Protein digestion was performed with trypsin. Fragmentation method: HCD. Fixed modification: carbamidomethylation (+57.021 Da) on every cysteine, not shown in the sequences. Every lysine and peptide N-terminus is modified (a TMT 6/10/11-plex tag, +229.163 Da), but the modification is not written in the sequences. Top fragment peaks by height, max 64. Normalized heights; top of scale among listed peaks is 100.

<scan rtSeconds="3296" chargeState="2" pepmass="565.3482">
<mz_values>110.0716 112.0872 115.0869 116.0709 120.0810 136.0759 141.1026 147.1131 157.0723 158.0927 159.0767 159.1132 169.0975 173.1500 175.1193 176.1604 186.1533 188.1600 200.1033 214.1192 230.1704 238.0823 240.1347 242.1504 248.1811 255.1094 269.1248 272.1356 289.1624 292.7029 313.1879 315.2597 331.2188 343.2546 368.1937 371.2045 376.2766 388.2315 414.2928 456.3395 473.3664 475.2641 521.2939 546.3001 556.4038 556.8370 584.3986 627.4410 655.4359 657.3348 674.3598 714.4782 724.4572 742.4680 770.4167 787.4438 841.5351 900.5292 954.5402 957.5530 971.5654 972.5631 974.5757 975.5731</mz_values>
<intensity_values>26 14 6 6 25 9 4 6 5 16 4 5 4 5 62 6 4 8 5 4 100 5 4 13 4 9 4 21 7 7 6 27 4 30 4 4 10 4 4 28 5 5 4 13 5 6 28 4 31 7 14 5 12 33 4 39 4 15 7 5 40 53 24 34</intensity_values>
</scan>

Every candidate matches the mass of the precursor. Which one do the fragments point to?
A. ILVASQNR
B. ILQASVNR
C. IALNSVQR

B = ILQASVNR. Match counts for b and y ions: 7 for A, 13 for B and 4 for C.

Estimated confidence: 99%
Annotated peaks: y1 = 175.1193, y2 = 289.1624, y3 = 388.2315, y4 = 475.2641, y5 = 546.3001, y6 = 674.3598, y7 = 787.4438, b1 = 343.2546, b2 = 456.3395, b3 = 584.3986, b4 = 655.4359, b5 = 742.4680, b6 = 841.5351, y1-NH3 = 158.0927, y2-NH3 = 272.1356, y3-NH3 = 371.2045, y6-NH3 = 657.3348, y7-NH3 = 770.4167, b5-H2O = 724.4572, a1 = 315.2597, a3 = 556.4038, a4 = 627.4410, a5 = 714.4782, parent-NH3++ = 556.8370, internal-AS = 159.0767, internal-QA = 200.1033, internal-VN = 214.1192, internal-LQ = 242.1504, internal-LQA = 313.1879, imm R-NH3 = 112.0872, intact tag = 230.1704